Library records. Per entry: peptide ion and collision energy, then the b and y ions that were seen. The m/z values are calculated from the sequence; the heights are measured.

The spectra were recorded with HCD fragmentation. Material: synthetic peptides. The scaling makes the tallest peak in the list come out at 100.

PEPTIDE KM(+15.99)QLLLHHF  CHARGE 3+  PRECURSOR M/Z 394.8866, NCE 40
[166.086,9](y1) [220.606,2](y3^2+) [276.138,11](b2) [277.148,2](y4^2+) [303.145,100](y2) [404.196,22](b3) [440.204,19](y3) [517.280,10](b4) [553.288,6](y4) [630.364,2](b5)
[666.372,2](y5) [779.456,1](y6)

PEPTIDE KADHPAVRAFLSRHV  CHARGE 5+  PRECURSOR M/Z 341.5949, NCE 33
[118.086,37](y1) [200.139,2](b2) [206.127,1](y3^2+) [226.616,4](b4^2+) [249.643,3](y4^2+) [255.145,31](y2) [306.185,4](y5^2+) [315.166,14](b3) [360.195,3](b7^2+) [362.217,9](y9^3+)
[365.202,1](b10^3+) [379.719,1](y6^2+) [385.896,21](y10^3+) [411.246,8](y3) [415.238,2](y7^2+) [418.247,30](y11^3+) [431.907,1](b12^3+) [452.225,8](b4) [463.934,2](y12^3+) [493.288,14](y8^2+)
[498.278,45](y4) [542.822,30](y9^2+) [578.341,100](y10^2+) [611.362,14](y5) [626.867,38](y11^2+) [758.431,5](y6) [829.468,8](y7)

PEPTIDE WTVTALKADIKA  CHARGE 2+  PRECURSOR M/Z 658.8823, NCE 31
[218.150,71](y2) [288.134,93](b2) [331.234,100](y3) [387.203,7](b3) [446.261,9](y4) [465.785,13](y9^2+) [488.250,11](b4) [515.319,38](y10^2+) [517.298,20](y5) [559.287,9](b5)
[565.843,40](y11^2+) [614.358,13](b11^2+) [645.393,29](y6) [672.372,9](b6) [758.477,29](y7) [829.514,40](y8) [871.504,7](b8) [930.562,96](y9) [986.531,69](b9) [1029.630,78](y10)
[1099.615,24](b10) [1130.678,31](y11)

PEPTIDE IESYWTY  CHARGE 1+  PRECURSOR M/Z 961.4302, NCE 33
[182.081,5](y1) [243.134,100](b2) [283.129,30](y2) [330.166,93](b3) [469.208,19](y3) [493.229,10](b4) [679.309,35](b5) [780.356,16](b6)

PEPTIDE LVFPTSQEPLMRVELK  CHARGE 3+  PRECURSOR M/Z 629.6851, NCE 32
[147.113,13](y1) [213.160,69](b2) [260.197,22](y2) [360.228,6](b3) [389.239,2](y3) [488.308,3](y4) [493.297,8](y8^2+) [557.818,2](y9^2+) [558.329,2](b5) [621.847,5](y10^2+)
[644.409,3](y5) [665.363,36](y11^2+) [700.374,2](b12^2+) [715.887,36](y12^2+) [749.908,2](b13^2+) [764.414,100](y13^2+) [775.449,5](y6) [837.948,52](y14^2+) [887.482,2](y15^2+) [985.586,39](y8)
[1114.629,9](y9) [1242.688,5](y10) [1329.719,7](y11) [1430.767,5](y12)

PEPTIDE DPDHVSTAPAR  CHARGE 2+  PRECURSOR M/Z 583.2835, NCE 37
[175.119,12](y1) [213.087,7](b2) [328.114,3](b3) [343.209,9](y3) [414.246,7](y4) [419.730,24](y8^2+) [465.173,12](b4) [477.244,6](y9^2+) [515.294,12](y5) [525.770,16](y10^2+)
[564.241,4](b5) [602.326,100](y6) [651.273,1](b6) [701.394,59](y7) [838.453,17](y8) [953.480,11](y9)

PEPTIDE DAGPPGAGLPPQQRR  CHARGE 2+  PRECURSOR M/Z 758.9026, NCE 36
[175.119,21](y1) [187.071,8](b2) [244.093,4](b3) [588.833,4](y11^2+) [623.278,3](b8) [637.360,18](y12^2+) [665.871,13](y13^2+) [701.389,100](y14^2+) [781.443,16](y6) [1176.660,4](y11)